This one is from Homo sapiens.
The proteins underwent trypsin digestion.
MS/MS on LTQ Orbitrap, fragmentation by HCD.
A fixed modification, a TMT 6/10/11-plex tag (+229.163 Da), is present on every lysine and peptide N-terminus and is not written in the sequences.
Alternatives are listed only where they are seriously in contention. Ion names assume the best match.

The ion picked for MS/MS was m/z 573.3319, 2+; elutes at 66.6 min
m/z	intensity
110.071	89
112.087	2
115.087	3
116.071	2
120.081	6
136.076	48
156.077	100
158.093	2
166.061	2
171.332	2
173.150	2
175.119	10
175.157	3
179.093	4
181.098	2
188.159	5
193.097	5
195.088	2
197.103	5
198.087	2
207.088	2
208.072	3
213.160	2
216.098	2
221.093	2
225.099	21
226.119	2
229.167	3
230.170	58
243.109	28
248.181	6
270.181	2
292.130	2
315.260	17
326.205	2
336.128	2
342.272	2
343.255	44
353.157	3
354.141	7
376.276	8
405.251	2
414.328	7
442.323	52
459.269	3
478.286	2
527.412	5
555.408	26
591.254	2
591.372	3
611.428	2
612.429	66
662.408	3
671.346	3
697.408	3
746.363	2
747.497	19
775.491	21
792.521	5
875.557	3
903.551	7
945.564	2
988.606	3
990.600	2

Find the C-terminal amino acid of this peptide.
Histidine, H.

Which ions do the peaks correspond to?
y1	156.077
y2	243.109
y5	591.254
b1	343.255
b2	442.323
b3	555.408
b4	612.429
b5	775.491
b6	903.551
y2-H2O	225.099
y3-H2O	353.157
y3-NH3	354.141
a1	315.260
a2	414.328
a3	527.412
a5	747.497
a6	875.557
GY-CO internal	193.097
QS-H2O internal	198.087
VI internal	213.160
QS internal	216.098
GY internal	221.093
VIG internal	270.181
YQ internal	292.130
imm(H)	110.071
imm(Y)	136.076
tag ion	230.170

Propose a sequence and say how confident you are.
IVIGYQSH (99%)